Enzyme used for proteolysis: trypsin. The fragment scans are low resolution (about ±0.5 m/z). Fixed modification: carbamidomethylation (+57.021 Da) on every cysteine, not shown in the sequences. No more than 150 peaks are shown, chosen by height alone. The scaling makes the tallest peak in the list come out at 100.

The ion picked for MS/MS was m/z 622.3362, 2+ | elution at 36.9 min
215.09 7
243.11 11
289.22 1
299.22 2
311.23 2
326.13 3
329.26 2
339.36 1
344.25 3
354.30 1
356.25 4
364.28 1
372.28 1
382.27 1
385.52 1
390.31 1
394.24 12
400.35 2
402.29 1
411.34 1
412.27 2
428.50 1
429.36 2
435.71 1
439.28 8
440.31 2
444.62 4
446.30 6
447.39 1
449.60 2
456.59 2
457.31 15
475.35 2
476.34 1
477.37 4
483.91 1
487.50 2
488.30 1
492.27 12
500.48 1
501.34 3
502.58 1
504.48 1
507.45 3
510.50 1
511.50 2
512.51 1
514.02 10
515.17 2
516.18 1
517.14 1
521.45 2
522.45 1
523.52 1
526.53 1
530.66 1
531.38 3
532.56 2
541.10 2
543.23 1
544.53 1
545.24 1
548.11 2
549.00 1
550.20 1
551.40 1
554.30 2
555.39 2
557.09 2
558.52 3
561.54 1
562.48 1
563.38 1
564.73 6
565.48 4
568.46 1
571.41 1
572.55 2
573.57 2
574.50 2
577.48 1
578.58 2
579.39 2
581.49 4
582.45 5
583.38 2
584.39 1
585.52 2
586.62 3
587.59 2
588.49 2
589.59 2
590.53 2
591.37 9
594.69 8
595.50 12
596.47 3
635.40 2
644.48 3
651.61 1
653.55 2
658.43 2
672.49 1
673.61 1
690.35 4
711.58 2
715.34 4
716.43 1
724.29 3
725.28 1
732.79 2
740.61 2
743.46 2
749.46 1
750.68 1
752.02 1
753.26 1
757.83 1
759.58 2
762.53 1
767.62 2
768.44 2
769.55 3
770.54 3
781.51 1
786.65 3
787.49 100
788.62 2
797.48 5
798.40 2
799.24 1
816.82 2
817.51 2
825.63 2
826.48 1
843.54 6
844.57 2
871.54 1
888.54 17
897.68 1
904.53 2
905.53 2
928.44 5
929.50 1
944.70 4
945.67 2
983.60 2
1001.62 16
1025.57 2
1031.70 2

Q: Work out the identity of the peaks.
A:
787.49 → y7
888.54 → y8
1001.62 → y9
457.31 → b4
492.27 → y9-H2O++
394.24 → y7++
243.11 → b2
591.37 → y5
439.28 → b4-H2O
356.25 → b3
477.37 → y4
690.35 → y6
501.34 → y9++
769.55 → y7-H2O
429.36 → a4
983.60 → y9-H2O
440.31 → b4-H2O 13C
788.62 → y7 13C

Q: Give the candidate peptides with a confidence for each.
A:
* LELTPVNSTNR [firm, 99%]

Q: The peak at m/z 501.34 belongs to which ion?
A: The peak at m/z 501.34 comes from y9++, that is, the last 9 residues (LTPVNSTNR), charge 2+.